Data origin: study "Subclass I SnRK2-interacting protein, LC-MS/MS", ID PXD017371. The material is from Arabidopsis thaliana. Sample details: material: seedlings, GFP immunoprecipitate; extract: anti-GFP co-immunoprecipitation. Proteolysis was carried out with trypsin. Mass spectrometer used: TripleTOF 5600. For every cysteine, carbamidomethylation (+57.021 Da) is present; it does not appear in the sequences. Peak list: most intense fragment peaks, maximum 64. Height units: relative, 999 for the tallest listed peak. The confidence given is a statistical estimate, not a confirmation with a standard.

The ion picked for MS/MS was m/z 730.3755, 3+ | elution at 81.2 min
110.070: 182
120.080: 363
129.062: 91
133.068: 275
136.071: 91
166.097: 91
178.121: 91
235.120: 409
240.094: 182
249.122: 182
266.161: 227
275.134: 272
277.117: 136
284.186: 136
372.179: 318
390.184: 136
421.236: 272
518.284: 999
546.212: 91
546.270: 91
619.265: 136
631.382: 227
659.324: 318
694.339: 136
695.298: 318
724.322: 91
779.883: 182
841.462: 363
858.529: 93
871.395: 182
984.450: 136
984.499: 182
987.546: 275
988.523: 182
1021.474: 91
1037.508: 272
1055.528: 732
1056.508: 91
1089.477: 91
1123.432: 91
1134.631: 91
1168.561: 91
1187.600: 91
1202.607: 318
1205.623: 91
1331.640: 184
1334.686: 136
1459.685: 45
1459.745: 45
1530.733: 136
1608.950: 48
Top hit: LSGYHTPVEAFEQVLPHHK 99%
Precursor mass error: -0.9 ppm
Share of listed intensity explained: 59%
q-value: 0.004
Measured neutral mass: 2188.105 Da
Labelled peaks: y4 518.284, b10 1055.528, int. PH 235.120, immonium F 120.080, y7-NH3 841.462, int. PHH 372.179, b6 659.324, b11 1202.607, y8 987.546, y3 421.236, b10-H2O 1037.508, y5 631.382, b12 1331.640, b9 984.499, immonium H 110.070, b14^2 779.883, y11 1334.686, y9 1134.631, y10 1205.623, b13 1459.685